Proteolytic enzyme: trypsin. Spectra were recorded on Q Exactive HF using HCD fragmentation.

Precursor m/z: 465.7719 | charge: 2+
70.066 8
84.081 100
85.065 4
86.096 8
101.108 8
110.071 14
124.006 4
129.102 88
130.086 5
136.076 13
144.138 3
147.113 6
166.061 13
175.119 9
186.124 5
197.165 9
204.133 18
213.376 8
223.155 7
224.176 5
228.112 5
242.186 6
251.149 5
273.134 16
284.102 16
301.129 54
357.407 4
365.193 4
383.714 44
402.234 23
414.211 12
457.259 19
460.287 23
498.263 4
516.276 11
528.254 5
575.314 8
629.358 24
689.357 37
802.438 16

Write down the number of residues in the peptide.
Residues: 8.

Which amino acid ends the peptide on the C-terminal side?
Arginine (R)

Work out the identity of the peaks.
175.12 [y1+]; 460.29 [y4+]; 575.31 [y5+]; 689.36 [y6+]; 802.44 [y7+]; 242.19 [b2+]; 224.18 [b2-H2O+]; 101.11 [a1+]; 457.26 [precursor-NH3++]; 84.08 [K-NH3 immonium]; 86.10 [L/I immonium]

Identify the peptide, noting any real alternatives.
KLNDAITR (almost certain)
Likely co-fragmented peptide: YHINPTGK, 2+, precursor 465.25. Ions: 147.11 [y1+]; 204.13 [y2+]; 301.13 [b2+]; 402.23 [y4+]; 414.21 [b3+]; 516.28 [y5+]; 528.25 [b4+]; 629.36 [y6+]